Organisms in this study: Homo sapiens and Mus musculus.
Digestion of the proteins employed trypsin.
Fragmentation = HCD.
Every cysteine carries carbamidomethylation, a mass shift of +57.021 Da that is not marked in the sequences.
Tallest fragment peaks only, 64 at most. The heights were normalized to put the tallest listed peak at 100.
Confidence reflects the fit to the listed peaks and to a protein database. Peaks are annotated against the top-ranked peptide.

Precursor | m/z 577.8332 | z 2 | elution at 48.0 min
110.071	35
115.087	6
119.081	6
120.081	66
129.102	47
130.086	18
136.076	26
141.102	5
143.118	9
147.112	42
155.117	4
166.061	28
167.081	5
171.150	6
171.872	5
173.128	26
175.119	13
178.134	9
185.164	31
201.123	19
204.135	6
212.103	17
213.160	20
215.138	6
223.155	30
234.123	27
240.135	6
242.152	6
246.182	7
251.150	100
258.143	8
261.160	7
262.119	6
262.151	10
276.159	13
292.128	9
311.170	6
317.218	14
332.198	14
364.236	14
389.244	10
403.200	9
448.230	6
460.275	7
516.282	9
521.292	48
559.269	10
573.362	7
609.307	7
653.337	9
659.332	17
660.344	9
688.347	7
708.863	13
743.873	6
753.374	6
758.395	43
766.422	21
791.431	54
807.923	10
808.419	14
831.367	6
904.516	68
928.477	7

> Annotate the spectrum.
Imm-H 110.071
y1-H2O 129.102
y1-NH3 130.086
y1 147.112
int. IS-CO 173.128
int. IS 201.123
a2 223.155
b2 251.150
y2-H2O 258.143
y2 276.159
b3 364.236
y3 389.244
int. SMLA 403.200
y4 460.275
y9++ 521.292
y5 573.362
b7 766.422
y7 791.431
y8 904.516

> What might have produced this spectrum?
LHISMLALEK
Confidence: 0.99

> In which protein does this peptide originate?
WD repeat-containing protein 47 (WDR47, O94967, Homo sapiens), residues 27 to 36; number of other genes with the same peptide: 1.

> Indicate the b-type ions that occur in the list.
b2, b3 and b7.